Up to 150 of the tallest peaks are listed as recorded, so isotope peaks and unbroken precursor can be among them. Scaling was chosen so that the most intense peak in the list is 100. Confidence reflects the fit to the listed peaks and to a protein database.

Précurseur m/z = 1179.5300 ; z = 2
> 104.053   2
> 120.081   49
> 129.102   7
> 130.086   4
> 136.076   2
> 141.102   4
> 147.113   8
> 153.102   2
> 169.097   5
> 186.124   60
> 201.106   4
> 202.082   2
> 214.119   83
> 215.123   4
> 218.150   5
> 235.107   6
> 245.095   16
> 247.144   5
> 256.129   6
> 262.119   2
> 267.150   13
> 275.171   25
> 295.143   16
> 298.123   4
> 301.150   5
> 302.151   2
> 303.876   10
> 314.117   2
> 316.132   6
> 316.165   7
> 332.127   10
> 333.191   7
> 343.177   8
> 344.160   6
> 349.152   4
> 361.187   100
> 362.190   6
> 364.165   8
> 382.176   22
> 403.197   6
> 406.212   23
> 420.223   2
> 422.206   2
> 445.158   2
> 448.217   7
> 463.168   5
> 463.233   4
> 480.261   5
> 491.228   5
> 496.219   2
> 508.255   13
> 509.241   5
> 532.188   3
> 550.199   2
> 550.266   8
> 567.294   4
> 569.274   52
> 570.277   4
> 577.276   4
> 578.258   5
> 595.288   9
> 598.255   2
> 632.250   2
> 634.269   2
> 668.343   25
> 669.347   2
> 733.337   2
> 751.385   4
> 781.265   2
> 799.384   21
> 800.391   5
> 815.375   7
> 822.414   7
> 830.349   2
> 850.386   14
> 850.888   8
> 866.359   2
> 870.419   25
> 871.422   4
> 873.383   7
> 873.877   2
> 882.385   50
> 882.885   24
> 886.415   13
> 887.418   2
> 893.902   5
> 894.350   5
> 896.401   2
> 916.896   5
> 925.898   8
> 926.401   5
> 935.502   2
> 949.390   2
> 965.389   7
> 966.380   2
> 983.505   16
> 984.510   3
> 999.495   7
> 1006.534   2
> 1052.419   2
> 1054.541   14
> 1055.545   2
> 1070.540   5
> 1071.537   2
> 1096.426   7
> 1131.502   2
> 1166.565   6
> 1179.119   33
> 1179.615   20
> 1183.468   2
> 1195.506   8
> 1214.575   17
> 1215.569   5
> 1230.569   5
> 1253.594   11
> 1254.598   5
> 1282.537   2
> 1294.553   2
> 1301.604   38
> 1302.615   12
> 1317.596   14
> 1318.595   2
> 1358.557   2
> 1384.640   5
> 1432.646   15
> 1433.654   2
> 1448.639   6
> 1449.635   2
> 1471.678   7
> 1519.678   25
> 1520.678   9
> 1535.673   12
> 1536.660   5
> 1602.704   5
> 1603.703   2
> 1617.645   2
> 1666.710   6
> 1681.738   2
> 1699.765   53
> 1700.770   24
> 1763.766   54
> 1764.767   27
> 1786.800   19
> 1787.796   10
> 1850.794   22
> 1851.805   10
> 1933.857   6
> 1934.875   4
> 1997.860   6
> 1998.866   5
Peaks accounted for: 147.113 [y1 +K]; 218.150 [y2 +A]; 275.171 [y3 +G]; 406.212 [y4 +M]; 569.274 [y5 +Y]; 668.343 [y6 +V]; 799.384 [y7 +M]; 870.419 [y8 +A]; 983.505 [y9 +L]; 1054.541 [y10 +A]; 1214.575 [y11 +C[Carbamidomethyl]]; 1301.604 [y12 +S]; 1432.646 [y13 +M]; 1519.678 [y14 +S]; 1666.710 [y15 +M[Oxidation]]; 1763.766 [y16 +P]; 882.385 [y16 2+]; 1850.794 [y17 +S]; 925.898 [y17 2+]; 1997.860 [y18 +F]; 214.119 [b2 +NV]; 361.187 [b3 +F]; 508.255 [b4 +F]; 595.288 [b5 +S]; 129.102 [y1-H2O]; 130.086 [y1-NH3]; 1602.704 [y15-CH4SO]; 1699.765 [y16-CH4SO]; 850.386 [y16-CH4SO 2+]; 873.383 [y16-H2O 2+]; 1786.800 [y17-CH4SO]; 893.902 [y17-CH4SO 2+]; 916.896 [y17-H2O 2+]; 1933.857 [y18-CH4SO]; 343.177 [b3-H2O]; 344.160 [b3-NH3]; 491.228 [b4-NH3]; 577.276 [b5-H2O]; 578.258 [b5-NH3]; 186.124 [a2]; 333.191 [a3]; 480.261 [a4]; 567.294 [a5]; 235.107 [int(FS)]; 245.095 [int(PM[Oxidation])]; 247.144 [int(VF)]; 267.150 [int(FF-CO)]; 295.143 [int(FF)]; 302.151 [int(AMV)]; 314.117 [int(SPM[Oxidation]-H2O)]; 332.127 [int(SPM[Oxidation])]; 364.165 [int(FFS-H2O)]; 382.176 [int(FFS)]; 463.168 [int(PM[Oxidation]SM)]; 550.199 [int(PM[Oxidation]SMS)]; 104.053 [Imm-M]; 120.081 [Imm-F]; 136.076 [Imm-Y]; 215.123 [b2 isotope]; 362.190 [b3 isotope]; 570.277 [y5 isotope]; 669.347 [y6 isotope]; 800.391 [y7 isotope]; 850.888 [y16-CH4SO 2+ isotope]; 871.422 [y8 isotope]; 873.877 [y16-H2O 2+ isotope]; 882.885 [y16 2+ isotope]; 926.401 [y17 2+ isotope]; 984.510 [y9 isotope]; 1055.545 [y10 isotope]; 1215.569 [y11 isotope]; 1302.615 [y12 isotope]; 1433.654 [y13 isotope]; 1520.678 [y14 isotope]; 1603.703 [y15-CH4SO isotope]; 1700.770 [y16-CH4SO isotope]; 1764.767 [y16 isotope]; 1787.796 [y17-CH4SO isotope]; 1851.805 [y17 isotope]; 1934.875 [y18-CH4SO isotope]; 1998.866 [y18 isotope]
Candidate: NVFFSPM[Oxidation]SMSC[Carbamidomethyl]ALAMVYMGAK
Estimated confidence: 55%
Alternatives: NVFFSPMSM[Oxidation]SC[Carbamidomethyl]ALAMVYMGAK (40%)
Too few site-determining ions to place the modification firmly.
Organism: Homo sapiens

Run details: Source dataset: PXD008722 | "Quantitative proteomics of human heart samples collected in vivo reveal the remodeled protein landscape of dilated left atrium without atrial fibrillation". Sample: Homo sapiens. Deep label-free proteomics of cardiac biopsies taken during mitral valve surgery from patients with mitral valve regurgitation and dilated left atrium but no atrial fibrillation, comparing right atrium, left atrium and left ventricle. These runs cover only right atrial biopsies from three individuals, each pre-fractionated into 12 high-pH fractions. The enzyme used for digestion was trypsin. The instrument was Q Exactive, and the fragmentation method was HCD.